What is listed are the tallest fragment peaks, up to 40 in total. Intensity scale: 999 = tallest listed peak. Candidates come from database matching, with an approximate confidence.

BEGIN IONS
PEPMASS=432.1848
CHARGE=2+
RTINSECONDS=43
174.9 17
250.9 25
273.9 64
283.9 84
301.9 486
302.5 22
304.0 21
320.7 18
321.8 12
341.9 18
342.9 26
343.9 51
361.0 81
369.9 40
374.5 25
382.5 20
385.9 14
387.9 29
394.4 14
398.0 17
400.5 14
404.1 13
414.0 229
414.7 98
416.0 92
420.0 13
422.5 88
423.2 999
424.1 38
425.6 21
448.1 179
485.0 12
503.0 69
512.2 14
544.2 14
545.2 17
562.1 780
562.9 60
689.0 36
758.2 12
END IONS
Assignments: 174.9 -> y1; 283.9 -> b2-NH3; 304.0 -> y2; 361.0 -> y3; 387.9 -> a3; 416.0 -> b3; 423.2 -> parent-H2O++; 448.1 -> y4; 503.0 -> b4; 689.0 -> b6
Assignment: HYDSGER
P(correct): 98%
Competing matches: n/a
Modifications: none
Elemental formula: C35H50N12O14
Theoretical neutral mass: 862.3569 Da
Error: -2.2 ppm
Bonds covered: 4 of 6
Taxon: Homo sapiens
Order taken from the database: H1-D3

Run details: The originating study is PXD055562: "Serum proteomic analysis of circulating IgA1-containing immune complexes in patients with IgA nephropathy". The sample was prepared from Homo sapiens. Proteins were subjected to digestion with trypsin. Which instrument? LTQ Orbitrap Velos. The fragment scans are low resolution (about ±0.5 m/z).